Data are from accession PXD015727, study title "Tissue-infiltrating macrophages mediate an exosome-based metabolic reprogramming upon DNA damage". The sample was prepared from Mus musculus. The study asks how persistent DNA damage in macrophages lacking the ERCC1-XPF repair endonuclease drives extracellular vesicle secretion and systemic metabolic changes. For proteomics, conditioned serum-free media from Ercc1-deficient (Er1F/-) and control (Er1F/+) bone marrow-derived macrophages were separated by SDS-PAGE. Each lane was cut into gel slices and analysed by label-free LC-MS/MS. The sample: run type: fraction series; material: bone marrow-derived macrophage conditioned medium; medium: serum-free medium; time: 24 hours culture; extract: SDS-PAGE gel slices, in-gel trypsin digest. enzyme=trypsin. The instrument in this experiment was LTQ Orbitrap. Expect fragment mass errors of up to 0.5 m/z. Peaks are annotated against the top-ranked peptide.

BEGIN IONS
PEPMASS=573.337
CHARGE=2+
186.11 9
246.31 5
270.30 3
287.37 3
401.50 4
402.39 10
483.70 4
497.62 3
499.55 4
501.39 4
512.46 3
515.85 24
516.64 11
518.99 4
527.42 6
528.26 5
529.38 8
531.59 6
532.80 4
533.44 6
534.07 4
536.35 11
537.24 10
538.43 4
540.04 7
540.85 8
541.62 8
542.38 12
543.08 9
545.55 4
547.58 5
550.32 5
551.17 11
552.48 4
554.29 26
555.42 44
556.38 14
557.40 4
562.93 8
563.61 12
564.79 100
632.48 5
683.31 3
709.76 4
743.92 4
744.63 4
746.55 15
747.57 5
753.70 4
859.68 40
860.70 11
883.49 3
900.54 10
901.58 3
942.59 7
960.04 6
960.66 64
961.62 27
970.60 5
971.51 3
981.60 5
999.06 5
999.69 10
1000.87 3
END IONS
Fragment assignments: 246.31 y2 | 402.39 y4 | 632.48 y6 | 746.55 y7 | 859.68 y8 | 960.66 y9 | 186.11 b1 | 287.37 b2 | 744.63 b6 | 900.54 b8 | 999.69 b9 | 942.59 y9-H2O | 270.30 b2-NH3 | 883.49 b8-NH3 | 981.60 b9-H2O | 564.79 p-H2O^2+ | 747.57 y7 M+1 | 860.70 y8 M+1 | 901.58 b8 M+1 | 961.62 y9 M+1 | 1000.87 b9 M+1
Top candidate: [Carbamidomethyl]-KTLNTEGVVK
Estimated probability: 0.85
Next best: K[Carbamidomethyl]TLNTEGVVK, probability 0.05
Modifications: carbamidomethylation on the N-terminus | Elemental formula: C49H88N14O17 | Monoisotopic mass: 1144.6452 Da | Cleavages seen: 7 of 9 | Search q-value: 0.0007 | Measured neutral mass: 1144.659 Da